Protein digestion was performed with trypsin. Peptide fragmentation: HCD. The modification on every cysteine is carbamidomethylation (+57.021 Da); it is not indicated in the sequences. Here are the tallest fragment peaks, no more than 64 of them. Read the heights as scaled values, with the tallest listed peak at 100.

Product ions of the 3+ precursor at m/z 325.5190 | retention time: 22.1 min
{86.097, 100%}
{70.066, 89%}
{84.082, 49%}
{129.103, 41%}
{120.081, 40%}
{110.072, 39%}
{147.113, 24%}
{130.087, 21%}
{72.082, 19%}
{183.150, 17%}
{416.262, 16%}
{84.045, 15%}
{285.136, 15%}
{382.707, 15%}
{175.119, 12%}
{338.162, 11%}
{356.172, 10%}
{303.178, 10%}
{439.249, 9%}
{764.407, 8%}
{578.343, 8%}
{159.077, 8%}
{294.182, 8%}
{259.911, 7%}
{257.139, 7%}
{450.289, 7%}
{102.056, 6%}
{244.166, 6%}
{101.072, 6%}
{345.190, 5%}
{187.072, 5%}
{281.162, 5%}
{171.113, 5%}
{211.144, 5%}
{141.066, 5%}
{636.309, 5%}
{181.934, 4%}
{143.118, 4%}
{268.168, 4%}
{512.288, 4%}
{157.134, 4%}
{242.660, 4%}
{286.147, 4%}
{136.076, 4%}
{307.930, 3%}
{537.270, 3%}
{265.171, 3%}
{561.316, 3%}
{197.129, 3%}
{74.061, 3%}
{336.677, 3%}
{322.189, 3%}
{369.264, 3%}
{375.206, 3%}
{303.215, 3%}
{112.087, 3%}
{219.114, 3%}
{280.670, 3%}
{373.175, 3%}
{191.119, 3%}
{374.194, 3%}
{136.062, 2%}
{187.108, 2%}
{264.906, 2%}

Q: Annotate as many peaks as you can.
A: 70.07 imm. P | 74.06 y(1)++ | 84.05 imm. E-H2O | 84.08 imm. K-NH3 | 86.10 imm. L/I | 101.07 imm. Q | 102.06 imm. E | 112.09 imm. R-NH3 | 120.08 imm. F | 129.10 y(1)-H2O+ | 130.09 y(1)-NH3+ | 143.12 int. LG-CO | 147.11 y(1)+ | 159.08 int. GE-CO | 171.11 int. LG | 183.15 a(2)+ | 187.07 int. GE | 211.14 b(2)+ | 268.17 b(3)+ | 281.16 y(4)-NH3++ | 303.22 y(2)+ | 345.19 y(5)-H2O++ | 374.19 y(6)-NH3++ | 382.71 y(6)++ | 439.25 y(7)++ | 561.32 y(4)-NH3+ | 578.34 y(4)+ | 764.41 y(6)+

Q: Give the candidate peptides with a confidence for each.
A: PLGEQFRK, very strong